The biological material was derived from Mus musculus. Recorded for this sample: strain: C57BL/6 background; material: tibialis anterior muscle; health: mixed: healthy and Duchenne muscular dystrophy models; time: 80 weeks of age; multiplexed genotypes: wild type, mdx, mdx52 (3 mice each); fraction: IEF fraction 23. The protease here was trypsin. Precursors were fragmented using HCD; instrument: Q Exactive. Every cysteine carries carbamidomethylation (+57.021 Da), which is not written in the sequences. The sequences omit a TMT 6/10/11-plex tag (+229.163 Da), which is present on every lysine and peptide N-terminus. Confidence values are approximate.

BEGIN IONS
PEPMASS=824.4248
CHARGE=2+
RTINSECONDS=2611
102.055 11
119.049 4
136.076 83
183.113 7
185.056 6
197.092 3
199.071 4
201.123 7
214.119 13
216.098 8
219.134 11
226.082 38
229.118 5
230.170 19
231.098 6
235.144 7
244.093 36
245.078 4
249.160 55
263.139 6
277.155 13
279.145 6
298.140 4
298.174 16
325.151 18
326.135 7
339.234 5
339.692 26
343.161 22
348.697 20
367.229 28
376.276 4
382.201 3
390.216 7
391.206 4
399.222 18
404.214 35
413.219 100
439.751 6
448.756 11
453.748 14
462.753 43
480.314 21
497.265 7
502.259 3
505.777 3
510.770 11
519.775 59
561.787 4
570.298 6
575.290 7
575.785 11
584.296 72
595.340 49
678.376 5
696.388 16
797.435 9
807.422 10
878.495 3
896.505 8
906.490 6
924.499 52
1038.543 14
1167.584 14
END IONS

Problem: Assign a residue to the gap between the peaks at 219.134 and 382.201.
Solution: Between the peaks lies a gap of 163.067, matching tyrosine (Y), for which the residue mass is 163.063.

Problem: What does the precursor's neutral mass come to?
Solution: Take the m/z, subtract 1.00728, multiply what remains by 2, and you get 1646.835 Da.

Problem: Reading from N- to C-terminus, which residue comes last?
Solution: Serine, S.

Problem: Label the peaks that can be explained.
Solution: imm(E) at 102.055, imm(Y) at 136.076, y2-18 at 201.123, int(VN) at 214.119, int(NE-28) at 216.098, y2 at 219.134, int(NE-18) at 226.082, int(LD) at 229.118, tag ion at 230.170, int(TE) at 231.098, int(VY-28) at 235.144, int(NE) at 244.093, int(YI-28) at 249.160, int(VY) at 263.139, int(YI) at 277.155, int(EVN-18) at 325.151, a1 at 339.234, int(EVN) at 343.161, b1 at 367.229, y3 at 382.201, b6-18(2+) at 453.748, b6(2+) at 462.753, b2 at 480.314, b7-18(2+) at 510.770, b7(2+) at 519.775, b8-18(2+) at 575.290, b8-17(2+) at 575.785, b8(2+) at 584.296, b3 at 595.340, b4-18 at 678.376, b4 at 696.388, b5-18 at 807.422, a6 at 896.505, b6-18 at 906.490, b6 at 924.499, b7 at 1038.543, b8 at 1167.584

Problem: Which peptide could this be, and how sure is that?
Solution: HLDTEVNEVYIS (confidence 99%)

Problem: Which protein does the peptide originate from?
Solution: Heat shock protein beta-2 (Hspb2, Q99PR8), residues 152 to 163.

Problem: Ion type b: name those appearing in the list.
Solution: b1, b2, b3, b4, b6, b7 and b8.

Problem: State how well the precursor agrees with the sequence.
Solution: A theoretical m/z of 824.4250 puts the error at -0.2 ppm.